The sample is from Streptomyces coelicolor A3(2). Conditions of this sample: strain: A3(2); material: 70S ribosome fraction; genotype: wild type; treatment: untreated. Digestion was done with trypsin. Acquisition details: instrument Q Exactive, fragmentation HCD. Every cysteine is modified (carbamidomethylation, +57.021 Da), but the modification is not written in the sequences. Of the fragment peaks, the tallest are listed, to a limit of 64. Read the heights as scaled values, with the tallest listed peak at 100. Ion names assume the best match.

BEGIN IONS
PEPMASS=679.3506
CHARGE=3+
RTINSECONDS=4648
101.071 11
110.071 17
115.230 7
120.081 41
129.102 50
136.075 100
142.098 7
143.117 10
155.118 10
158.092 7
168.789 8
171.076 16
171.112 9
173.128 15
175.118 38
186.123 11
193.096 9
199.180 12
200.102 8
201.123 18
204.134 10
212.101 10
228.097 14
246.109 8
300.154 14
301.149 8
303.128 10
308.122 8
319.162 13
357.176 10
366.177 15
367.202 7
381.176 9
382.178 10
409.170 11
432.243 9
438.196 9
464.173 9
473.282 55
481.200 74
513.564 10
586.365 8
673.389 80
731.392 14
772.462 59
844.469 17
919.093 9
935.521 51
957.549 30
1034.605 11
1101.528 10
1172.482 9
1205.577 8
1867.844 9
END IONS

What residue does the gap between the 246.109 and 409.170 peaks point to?
The distance between the peaks is 163.061, which fits the residue mass of tyrosine (Y), 163.063.

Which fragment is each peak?
175.118 y1, 473.282 y4, 586.365 y5, 673.389 y6, 772.462 y7, 935.521 y8, 1034.605 y9, 246.109 b3, 409.170 b4, 1101.528 b11, 158.092 y1-NH3, 171.076 b2-H2O, 228.097 b3-H2O, 381.176 a4, 173.128 int SL-CO, 200.102 int AQ, 201.123 int SL, 212.101 int PN, 308.122 int SGY, 366.177 int PGPN, 481.200 int PGPND, 101.071 Imm-Q, 136.075 Imm-Y

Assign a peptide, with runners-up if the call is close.
1. TSGYLPGPNDVYVSLAQVR (confidence 99%)